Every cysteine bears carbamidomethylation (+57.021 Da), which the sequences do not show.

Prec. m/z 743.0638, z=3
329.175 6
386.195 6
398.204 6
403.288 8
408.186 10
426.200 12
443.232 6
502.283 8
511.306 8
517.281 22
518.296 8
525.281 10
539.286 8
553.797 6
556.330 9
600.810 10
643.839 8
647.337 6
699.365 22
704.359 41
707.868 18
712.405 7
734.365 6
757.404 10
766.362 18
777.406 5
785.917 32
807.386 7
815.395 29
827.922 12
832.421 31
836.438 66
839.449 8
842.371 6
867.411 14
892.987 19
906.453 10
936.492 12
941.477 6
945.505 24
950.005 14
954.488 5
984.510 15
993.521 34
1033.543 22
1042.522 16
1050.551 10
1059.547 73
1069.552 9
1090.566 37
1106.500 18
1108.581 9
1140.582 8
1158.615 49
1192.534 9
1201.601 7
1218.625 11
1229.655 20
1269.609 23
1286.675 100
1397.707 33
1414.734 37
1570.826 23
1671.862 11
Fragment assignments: 518.296 [y4+], 647.337 [y5+], 704.359 [y6+], 832.421 [y7+], 945.505 [y8+], 1059.547 [y9+], 1158.615 [y10+], 1229.655 [y11+], 1286.675 [y12+], 643.839 [y12++], 1414.734 [y13+], 707.868 [y13++], 757.404 [y14++], 1570.826 [y15+], 785.917 [y15++], 1671.862 [y16+], 836.438 [y16++], 892.987 [y17++], 950.005 [y18++], 993.521 [y19++], 443.232 [b5+], 815.395 [y7-NH3+], 1042.522 [y9-NH3+], 1397.707 [y13-NH3+], 699.365 [y13-NH3++], 777.406 [y15-NH3++], 827.922 [y16-NH3++], 984.510 [y19-H2O++], 426.200 [b5-NH3+], 539.286 [b6-NH3+]
Possible sequences:
1) AGISNLTGVQGAVNIQGEDQKK (prob. 99%)
Formula: C93H159N29O34
Mass error: +4.1 ppm
Share of listed intensity explained: 68%
Backbone bonds with an ion: 16 of 21
Measured neutral mass: 2226.170 Da
Order taken from the database: A1-I3, D19-K22

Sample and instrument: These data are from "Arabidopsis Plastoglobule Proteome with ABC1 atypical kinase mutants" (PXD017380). The analysed material came from Arabidopsis thaliana. Recorded for this sample: strain: Col-0; time: 2.5 weeks growth; medium: soil, 16 hour photoperiod. The sample was digested using trypsin. Acquisition was done on Q Exactive.